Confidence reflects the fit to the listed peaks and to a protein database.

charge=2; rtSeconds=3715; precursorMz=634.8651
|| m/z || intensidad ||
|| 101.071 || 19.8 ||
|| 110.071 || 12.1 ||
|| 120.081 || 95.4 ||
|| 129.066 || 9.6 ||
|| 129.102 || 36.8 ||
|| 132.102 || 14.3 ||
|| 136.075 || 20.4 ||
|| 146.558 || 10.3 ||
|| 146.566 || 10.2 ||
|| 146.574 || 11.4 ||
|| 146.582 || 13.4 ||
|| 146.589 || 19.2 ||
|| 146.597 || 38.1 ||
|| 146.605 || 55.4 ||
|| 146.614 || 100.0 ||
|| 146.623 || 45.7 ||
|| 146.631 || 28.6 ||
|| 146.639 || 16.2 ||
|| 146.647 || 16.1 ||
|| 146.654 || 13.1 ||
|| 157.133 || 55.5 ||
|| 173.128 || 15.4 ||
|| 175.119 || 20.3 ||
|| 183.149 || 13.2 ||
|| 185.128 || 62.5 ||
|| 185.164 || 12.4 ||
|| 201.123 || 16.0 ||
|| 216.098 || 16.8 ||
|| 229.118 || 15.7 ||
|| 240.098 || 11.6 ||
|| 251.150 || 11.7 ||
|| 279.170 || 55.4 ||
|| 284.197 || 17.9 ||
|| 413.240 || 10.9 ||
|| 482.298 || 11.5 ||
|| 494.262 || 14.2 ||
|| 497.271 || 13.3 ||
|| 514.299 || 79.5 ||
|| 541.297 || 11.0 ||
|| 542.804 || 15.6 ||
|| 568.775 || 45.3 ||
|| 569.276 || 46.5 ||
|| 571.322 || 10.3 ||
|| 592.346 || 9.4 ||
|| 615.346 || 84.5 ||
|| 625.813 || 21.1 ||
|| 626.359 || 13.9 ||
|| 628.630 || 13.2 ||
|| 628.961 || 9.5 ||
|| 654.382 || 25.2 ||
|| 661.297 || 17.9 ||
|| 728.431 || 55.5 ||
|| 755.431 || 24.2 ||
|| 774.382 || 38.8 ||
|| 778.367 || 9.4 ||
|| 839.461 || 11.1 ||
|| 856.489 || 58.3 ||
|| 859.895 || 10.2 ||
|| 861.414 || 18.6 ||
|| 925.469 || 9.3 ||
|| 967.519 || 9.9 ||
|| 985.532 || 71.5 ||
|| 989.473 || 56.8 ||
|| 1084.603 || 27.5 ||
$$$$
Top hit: ALVEQLTPIER (99%)
Mods: none
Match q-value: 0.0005
Organism: Homo sapiens
Ions assigned: [(175.119, "y(1)"), (514.299, "y(4)"), (615.346, "y(5)"), (728.431, "y(6)"), (856.489, "y(7)"), (985.532, "y(8)"), (1084.603, "y(9)"), (542.804, "y(9)++"), (185.128, "b(2)"), (284.197, "b(3)"), (413.240, "b(4)"), (541.297, "b(5)"), (654.382, "b(6)"), (755.431, "b(7)"), (497.271, "y(4)-NH3"), (839.461, "y(7)-NH3"), (967.519, "y(8)-H2O"), (157.133, "a(2)"), (101.071, "imm Q")]
Probably mixed in: KQM[+15.9949]EQISQFL/2 at m/z 634.32, with y(1) 132.102, y(2) 279.170, y(4) 494.262, b(5) 661.297, b(6) 774.382, b(7) 861.414, b(8) 989.473

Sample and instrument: Taxon: Homo sapiens. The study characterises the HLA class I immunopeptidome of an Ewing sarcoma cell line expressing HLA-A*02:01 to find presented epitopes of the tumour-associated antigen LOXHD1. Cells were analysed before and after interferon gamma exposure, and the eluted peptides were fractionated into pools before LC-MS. Conditions of this sample: run type: fraction series; strain: SK-N-MC expressing HLA-A*02:01; material: cells; health: Ewing sarcoma; treatment: interferon gamma; dose: 100 IU/mL; time: 24 h; extract: HLA class I peptides (bb7.2 immunoprecipitation); fraction: 9. Take into account that no protease digestion was applied to these peptides. The fragmentation method was HCD, and the measurements were made on Orbitrap Fusion.